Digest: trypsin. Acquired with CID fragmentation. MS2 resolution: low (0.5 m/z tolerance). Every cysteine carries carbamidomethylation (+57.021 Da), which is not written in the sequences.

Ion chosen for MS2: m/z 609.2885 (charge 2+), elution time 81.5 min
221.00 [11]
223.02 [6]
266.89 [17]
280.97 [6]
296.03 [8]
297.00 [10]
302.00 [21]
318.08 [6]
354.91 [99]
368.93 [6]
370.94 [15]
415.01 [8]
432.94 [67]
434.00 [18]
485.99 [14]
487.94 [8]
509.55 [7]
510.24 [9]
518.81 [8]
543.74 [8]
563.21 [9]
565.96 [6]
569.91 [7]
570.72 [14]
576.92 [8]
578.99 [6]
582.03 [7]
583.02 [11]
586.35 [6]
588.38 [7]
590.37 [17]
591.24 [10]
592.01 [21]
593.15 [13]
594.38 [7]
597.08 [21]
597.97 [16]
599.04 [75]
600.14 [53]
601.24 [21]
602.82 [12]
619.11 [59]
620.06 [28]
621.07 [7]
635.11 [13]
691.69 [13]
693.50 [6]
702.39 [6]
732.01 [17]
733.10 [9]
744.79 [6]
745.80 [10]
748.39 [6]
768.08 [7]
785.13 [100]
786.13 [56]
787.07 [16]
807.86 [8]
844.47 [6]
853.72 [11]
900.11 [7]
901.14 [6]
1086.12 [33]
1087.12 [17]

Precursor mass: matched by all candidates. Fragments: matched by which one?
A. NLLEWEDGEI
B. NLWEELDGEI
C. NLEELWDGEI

C. Series b and y, matched ions: 6 for A, 6 for B and 9 for C.

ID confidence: confident, 98%
Identified fragments:
ion	m/z
y3	318.08
y4-H2O	415.01
y4	432.94
y4 13C	434.00
b4	485.99
b5-NH3	582.03
b5	599.04
y5	619.11
y5 13C	620.06
y6	732.01
y6 13C	733.10
b6-NH3	768.08
b6	785.13
b6 13C	786.13
b7	900.11
b9	1086.12
b9 13C	1087.12